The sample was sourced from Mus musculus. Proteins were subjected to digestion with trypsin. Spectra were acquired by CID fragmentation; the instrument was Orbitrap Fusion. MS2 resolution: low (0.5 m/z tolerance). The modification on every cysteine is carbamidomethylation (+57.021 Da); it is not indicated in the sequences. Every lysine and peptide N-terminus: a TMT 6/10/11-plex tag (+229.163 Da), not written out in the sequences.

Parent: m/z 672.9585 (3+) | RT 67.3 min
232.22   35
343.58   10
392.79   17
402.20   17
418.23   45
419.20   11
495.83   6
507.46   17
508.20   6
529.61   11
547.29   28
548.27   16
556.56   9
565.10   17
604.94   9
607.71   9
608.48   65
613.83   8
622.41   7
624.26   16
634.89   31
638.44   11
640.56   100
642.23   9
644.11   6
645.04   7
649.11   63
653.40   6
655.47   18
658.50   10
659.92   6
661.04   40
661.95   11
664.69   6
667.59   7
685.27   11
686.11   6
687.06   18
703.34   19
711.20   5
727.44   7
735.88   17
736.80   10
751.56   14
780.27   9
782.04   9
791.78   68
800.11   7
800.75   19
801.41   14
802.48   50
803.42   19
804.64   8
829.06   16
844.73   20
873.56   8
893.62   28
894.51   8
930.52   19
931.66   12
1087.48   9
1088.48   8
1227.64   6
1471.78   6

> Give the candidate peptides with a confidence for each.
  IADSSVQT(+79.97)DDEEGEGR [0.99]

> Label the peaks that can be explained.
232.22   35 y2
343.58   10 n/a
392.79   17 n/a
402.20   17 n/a
418.23   45 y4
419.20   11 y4 iso1
495.83   6 n/a
507.46   17 b8-H3PO4^2+
508.20   6 n/a
529.61   11 n/a
547.29   28 y5
548.27   16 n/a
556.56   9 b8^2+
565.10   17 b9-H3PO4^2+
604.94   9 b9-H2O^2+
607.71   9 n/a
608.48   65 y10^2+
613.83   8 b9^2+
622.41   7 b10-H3PO4^2+
624.26   16 n/a
634.89   31 n/a
638.44   11 n/a
640.56   100 p-H3PO4^3+
642.23   9 n/a
644.11   6 n/a
645.04   7 n/a
649.11   63 n/a
653.40   6 n/a
655.47   18 n/a
658.50   10 n/a
659.92   6 n/a
661.04   40 n/a
661.95   11 n/a
664.69   6 n/a
667.59   7 n/a
685.27   11 n/a
686.11   6 n/a
687.06   18 b11-H3PO4^2+
703.34   19 b5
711.20   5 n/a
727.44   7 n/a
735.88   17 b11^2+ or y13-H2O^2+
736.80   10 n/a
751.56   14 b12-H3PO4^2+
780.27   9 n/a
782.04   9 n/a
791.78   68 n/a
800.11   7 n/a
800.75   19 b12^2+
801.41   14 n/a
802.48   50 b6 or y14^2+
803.42   19 n/a
804.64   8 n/a
829.06   16 b13^2+ or y15-H2O^2+
844.73   20 b14-H3PO4^2+
873.56   8 n/a
893.62   28 b14^2+
894.51   8 n/a
930.52   19 b7
931.66   12 b7 iso1
1087.48   9 y9
1088.48   8 y9 iso1
1227.64   6 n/a
1471.78   6 n/a